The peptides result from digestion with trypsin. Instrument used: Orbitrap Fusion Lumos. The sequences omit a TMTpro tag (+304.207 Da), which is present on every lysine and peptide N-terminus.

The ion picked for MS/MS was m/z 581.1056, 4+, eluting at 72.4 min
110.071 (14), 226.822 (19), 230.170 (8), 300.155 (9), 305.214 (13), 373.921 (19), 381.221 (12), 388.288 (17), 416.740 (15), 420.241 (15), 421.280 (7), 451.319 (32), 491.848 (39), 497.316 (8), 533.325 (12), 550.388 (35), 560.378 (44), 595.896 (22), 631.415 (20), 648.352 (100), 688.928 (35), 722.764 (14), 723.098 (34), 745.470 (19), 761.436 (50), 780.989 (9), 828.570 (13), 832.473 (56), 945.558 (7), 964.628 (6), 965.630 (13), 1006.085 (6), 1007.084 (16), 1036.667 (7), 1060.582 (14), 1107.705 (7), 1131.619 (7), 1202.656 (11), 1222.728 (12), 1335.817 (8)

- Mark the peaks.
  451.32 is y1 +K, 550.39 is y2 +V, 491.85 is y3++ +K, 560.38 is y4++ +H, 373.92 is y4+++, 595.90 is y5++ +A, 631.42 is y6++ +A, 421.28 is y6+++, 688.93 is y7++ +D, 745.47 is y8++ +L, 497.32 is y8+++, 780.99 is y9++ +A, 420.24 is b1 +D, 533.33 is b2 +I, 648.35 is b3 +D, 761.44 is b4 +L, 832.47 is b5 +A, 945.56 is b6 +L, 1060.58 is b7 +D, 1131.62 is b8 +A, 1202.66 is b9 +A, 300.16 is DLA internal, 110.07 is immonium H, 305.21 is intact tag

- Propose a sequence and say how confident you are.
  DIDLALDAAHKVK
Confidence: very high

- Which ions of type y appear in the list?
  y1, y2, y3, y4, y5, y6, y7, y8 and y9.

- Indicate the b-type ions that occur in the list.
  b1, b2, b3, b4, b5, b6, b7, b8 and b9.